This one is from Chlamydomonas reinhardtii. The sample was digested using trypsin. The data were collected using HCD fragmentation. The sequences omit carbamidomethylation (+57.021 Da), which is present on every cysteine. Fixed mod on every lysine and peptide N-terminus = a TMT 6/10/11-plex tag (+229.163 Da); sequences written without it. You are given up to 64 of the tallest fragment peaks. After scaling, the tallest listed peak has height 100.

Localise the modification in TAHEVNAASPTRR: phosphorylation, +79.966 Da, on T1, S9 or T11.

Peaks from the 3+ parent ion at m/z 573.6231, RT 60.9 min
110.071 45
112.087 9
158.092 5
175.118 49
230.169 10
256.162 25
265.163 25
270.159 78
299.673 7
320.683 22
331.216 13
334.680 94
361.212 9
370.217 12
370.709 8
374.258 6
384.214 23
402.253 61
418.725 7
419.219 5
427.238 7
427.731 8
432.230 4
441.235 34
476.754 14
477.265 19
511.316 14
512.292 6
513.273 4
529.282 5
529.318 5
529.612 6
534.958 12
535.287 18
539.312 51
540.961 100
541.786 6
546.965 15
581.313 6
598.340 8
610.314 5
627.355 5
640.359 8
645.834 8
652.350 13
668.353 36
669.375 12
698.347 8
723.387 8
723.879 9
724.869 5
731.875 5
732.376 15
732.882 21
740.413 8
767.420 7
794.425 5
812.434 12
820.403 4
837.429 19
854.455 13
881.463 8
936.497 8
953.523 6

There is a fit between y(4)²⁺ at 265.163 and y(4) at 529.318 and S9, and none between y(4)²⁺ at 265.163 and y(4) at 529.318 and T11. ion(s): b(3)²⁺ at 270.159, b(4)²⁺ at 334.680 and b(2) at 402.253 | fits: S9 | does not fit: T1. The modification sits at S9, so the peptide is TAHEVNAAS(+79.97)PTRR.

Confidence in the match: 99%
Ion assignments:
110.071 → Imm-H
112.087 → Imm-R-NH3
158.092 → y(1)-NH3
175.118 → y(1)
230.169 → whole tag
265.163 → y(4)²⁺
270.159 → b(3)²⁺
299.673 → y(5)-H3PO4²⁺
331.216 → b(1)
334.680 → b(4)²⁺
370.709 → y(7)-H3PO4²⁺
374.258 → a(2)
384.214 → b(5)²⁺
402.253 → b(2)
427.731 → y(8)-H3PO4²⁺
432.230 → b(6)-H2O²⁺
441.235 → b(6)²⁺
476.754 → b(7)²⁺
477.265 → y(9)-H3PO4²⁺
511.316 → a(3)
512.292 → y(4)-NH3
529.318 → y(4)
539.312 → b(3)
540.961 → p-H3PO4³⁺
541.786 → y(10)-H3PO4²⁺
598.340 → y(5)-H3PO4
610.314 → y(11)-H3PO4²⁺
640.359 → a(4)
645.834 → b(11)-H3PO4²⁺
668.353 → b(4)
669.375 → y(6)-H3PO4
723.879 → b(12)-H3PO4²⁺
740.413 → y(7)-H3PO4
767.420 → b(5)
854.455 → y(8)-H3PO4
881.463 → b(6)
953.523 → y(9)-H3PO4